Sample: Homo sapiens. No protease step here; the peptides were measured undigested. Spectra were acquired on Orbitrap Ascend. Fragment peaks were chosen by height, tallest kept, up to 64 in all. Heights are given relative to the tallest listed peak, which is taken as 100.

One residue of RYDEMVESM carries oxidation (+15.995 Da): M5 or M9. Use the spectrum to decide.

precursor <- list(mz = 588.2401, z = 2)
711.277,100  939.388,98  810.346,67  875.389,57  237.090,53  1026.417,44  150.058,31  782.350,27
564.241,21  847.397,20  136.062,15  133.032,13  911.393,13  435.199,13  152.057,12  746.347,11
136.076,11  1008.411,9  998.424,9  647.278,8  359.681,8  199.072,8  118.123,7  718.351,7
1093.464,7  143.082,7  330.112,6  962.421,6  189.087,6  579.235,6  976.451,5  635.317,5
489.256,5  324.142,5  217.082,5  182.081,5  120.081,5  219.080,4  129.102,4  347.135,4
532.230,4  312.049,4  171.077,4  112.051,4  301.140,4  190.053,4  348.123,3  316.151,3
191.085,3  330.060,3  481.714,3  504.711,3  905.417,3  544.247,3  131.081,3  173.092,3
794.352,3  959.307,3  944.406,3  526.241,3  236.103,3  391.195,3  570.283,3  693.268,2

Modification site M5, peptide RYDEM[+15.9949]VESM. M5 fits b5 at 711.277, b6 at 810.346 and b7 at 939.388; the alternative, M9, fails to.

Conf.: near certain
Ion assignments: 150.058 -> y1, 237.090 -> y2, 435.199 -> b3, 564.241 -> b4, 711.277 -> b5, 810.346 -> b6, 939.388 -> b7, 1026.417 -> b8, 219.080 -> y2-H2O, 348.123 -> y3-H2O, 647.278 -> b5-CH4SO, 693.268 -> b5-H2O, 347.135 -> b5-H2O(2+), 746.347 -> b6-CH4SO, 875.389 -> b7-CH4SO, 962.421 -> b8-CH4SO, 1008.411 -> b8-H2O, 504.711 -> b8-H2O(2+), 782.350 -> a6, 911.393 -> a7, 998.424 -> a8, 579.235 -> p-H2O(2+), 189.087 -> internal-ES-CO, 199.072 -> internal-ES-H2O, 217.082 -> internal-ES, 316.151 -> internal-VES, 136.076 -> imm(Y)